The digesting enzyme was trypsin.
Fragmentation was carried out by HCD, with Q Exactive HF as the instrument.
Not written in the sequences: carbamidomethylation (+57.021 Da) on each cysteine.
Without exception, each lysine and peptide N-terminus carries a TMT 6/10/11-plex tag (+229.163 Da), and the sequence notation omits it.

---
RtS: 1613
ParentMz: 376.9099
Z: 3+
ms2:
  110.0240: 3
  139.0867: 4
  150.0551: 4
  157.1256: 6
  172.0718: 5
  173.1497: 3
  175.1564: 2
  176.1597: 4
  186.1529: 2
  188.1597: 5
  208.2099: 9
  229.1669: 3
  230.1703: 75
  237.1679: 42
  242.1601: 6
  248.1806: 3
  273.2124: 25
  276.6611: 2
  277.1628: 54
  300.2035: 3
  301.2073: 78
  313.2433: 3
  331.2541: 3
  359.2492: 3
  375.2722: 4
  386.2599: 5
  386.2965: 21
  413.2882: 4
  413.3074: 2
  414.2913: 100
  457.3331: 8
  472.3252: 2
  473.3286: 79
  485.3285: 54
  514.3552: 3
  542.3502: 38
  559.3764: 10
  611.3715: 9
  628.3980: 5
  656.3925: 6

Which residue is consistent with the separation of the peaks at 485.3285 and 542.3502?
The distance between the peaks is 57.0217, which fits the residue mass of glycine (G), 57.0215.

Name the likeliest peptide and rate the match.
ALAGNPK, 95%

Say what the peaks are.
172.0718 = GN internal, 230.1703 = intact tag, 237.1679 = y2++, 273.2124 = a1, 301.2073 = b1, 359.2492 = y1-NH3, 386.2965 = a2, 414.2913 = b2, 457.3331 = a3, 473.3286 = y2, 485.3285 = b3, 514.3552 = a4, 542.3502 = b4, 628.3980 = a5, 656.3925 = b5